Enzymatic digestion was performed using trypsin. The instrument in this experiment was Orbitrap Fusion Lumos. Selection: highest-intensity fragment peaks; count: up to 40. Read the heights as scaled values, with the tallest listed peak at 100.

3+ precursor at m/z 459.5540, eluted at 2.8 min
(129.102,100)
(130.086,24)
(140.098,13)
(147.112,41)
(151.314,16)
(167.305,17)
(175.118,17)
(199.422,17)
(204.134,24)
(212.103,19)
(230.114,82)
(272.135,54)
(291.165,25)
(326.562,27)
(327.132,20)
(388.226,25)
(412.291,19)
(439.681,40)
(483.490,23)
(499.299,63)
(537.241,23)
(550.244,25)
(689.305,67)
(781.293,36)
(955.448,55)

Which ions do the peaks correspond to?
- 147.11: y1 +K
- 204.13: y2 +G
- 291.17: y3 +S
- 439.68: y8(2+)
- 272.14: b2 +RD
- 499.30: b4 +VK
- 955.45: b8
- 129.10: y1-18
- 130.09: y1-17

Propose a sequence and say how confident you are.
{"RDVKPDEDMSGK": "high"}